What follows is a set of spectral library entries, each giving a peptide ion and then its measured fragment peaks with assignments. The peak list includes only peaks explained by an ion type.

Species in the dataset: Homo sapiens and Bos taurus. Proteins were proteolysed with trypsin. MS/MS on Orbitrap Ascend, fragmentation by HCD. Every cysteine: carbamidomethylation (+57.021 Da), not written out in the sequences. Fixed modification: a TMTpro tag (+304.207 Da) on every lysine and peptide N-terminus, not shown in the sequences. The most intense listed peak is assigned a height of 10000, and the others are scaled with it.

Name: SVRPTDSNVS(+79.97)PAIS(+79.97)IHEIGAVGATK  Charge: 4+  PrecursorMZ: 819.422
x=451.316 y=3084 y1; x=480.770 y=1827 b6(2+); x=552.362 y=3365 y2; x=581.308 y=1606 b8(2+); x=623.399 y=2401 y3; x=665.351 y=8134 b10-H3PO4(2+); x=680.420 y=10000 y4; x=749.395 y=2040 b12-H3PO4(2+)
x=779.486 y=3784 y5; x=794.923 y=2311 parent-H3PO4(4+); x=795.174 y=2663 parent-H3PO4(4+) iso1; x=795.426 y=2962 parent-H3PO4(4+) iso2; x=798.383 y=1075 b12(2+); x=840.448 y=1298 y13(2+); x=840.948 y=1741 y13(2+) iso1; x=850.527 y=1257 y6
x=907.544 y=5241 y7; x=945.978 y=1222 b15-H3PO4(2+); x=1020.628 y=2160 y8; x=1149.672 y=1214 y9
Match confidence: 0.98